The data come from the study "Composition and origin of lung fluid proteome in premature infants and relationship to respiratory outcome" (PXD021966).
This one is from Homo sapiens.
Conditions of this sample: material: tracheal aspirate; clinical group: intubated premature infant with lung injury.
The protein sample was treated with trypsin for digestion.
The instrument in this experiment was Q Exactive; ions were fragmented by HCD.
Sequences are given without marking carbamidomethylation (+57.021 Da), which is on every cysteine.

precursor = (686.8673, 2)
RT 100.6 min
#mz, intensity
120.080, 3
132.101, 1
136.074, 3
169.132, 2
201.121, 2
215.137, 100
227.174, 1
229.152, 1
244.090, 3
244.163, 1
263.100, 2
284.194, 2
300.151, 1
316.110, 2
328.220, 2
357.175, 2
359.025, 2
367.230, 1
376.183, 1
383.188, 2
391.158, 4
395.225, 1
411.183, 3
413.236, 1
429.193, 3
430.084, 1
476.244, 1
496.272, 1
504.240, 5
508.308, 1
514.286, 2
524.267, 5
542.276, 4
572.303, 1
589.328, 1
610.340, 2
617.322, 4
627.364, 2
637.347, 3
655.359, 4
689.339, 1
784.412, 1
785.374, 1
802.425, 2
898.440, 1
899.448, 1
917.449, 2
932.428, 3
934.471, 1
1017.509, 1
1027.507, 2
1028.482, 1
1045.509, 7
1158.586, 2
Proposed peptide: EEGLILFDQIPV - 0.99
PTMs: none
Calculated mass: 1371.7286 Da
Mass error: -6.2 ppm
Matched intensity: 81%
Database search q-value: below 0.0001
Source protein: Mucin-5B (MUC5B, Q9HC84)
Protein's organism: Homo sapiens
Termini: one end was not made by the enzyme
Peak assignments: imm F = 120.08, y2+ = 215.14, int LI = 227.17, int DQ = 244.09, int FD = 263.10, int GLI = 284.19, int EGL = 300.15, b3+ = 316.11, y3+ = 328.22, int DQI = 357.18, int LFD = 376.18, int FDQ = 391.16, b4-H2O+ = 411.18, int EGLI = 413.24, b4+ = 429.19, int LFDQ = 504.24, b5-H2O+ = 524.27, b5+ = 542.28, a6+ = 627.36, b6-H2O+ = 637.35, b6+ = 655.36, b7-H2O+ = 784.41, b7+ = 802.43, b8-H2O+ = 899.45, b8+ = 917.45, a9+ = 1017.51, b9-H2O+ = 1027.51, b9-NH3+ = 1028.48, b9+ = 1045.51, b10+ = 1158.59